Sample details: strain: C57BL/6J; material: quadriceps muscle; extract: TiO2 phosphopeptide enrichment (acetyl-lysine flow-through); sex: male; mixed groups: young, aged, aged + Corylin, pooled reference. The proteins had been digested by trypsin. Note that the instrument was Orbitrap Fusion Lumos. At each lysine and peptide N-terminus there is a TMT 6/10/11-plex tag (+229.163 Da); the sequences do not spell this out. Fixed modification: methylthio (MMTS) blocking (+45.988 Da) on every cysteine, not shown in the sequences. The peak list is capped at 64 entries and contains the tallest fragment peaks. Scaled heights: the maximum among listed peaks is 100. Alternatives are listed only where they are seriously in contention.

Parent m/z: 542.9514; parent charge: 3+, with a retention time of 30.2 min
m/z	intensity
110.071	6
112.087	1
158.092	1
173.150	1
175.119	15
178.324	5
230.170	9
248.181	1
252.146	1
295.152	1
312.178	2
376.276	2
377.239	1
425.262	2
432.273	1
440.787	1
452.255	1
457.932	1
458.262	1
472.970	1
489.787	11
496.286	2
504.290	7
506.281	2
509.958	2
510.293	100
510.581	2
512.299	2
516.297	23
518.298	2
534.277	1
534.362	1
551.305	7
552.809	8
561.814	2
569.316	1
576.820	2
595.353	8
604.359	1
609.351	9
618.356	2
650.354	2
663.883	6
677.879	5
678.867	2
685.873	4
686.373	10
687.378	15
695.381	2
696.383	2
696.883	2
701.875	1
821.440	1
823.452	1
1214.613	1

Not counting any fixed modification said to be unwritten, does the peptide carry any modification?
Yes, specifically phosphorylation on S6.

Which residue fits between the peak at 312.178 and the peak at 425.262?
Difference 113.084, in line with leucine or isoleucine (L/I) (residue mass 113.084).

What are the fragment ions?
175.119 = y1 +R | 312.178 = y2 +H | 425.262 = y3 +I | 377.239 = b1 +F | 506.281 = b2 +E | 432.273 = b3²⁺ +K | 489.787 = b4²⁺ +D | 518.298 = b5²⁺ +G | 158.092 = y1-NH3 | 295.152 = y2-NH3 | 551.305 = y5-H3PO4 | 512.299 = y7-H3PO4²⁺ | 576.820 = y8-H3PO4²⁺ | 552.809 = b6-H3PO4²⁺ | 609.351 = b7-H3PO4²⁺ | 677.879 = b8-H3PO4²⁺ | 510.293 = precursor-H3PO4³⁺ | 110.071 = imm H | 112.087 = imm R-NH3 | 230.170 = tag ion

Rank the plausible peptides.
FEKDGS[Phospho]IHR
Confidence: firm, 99%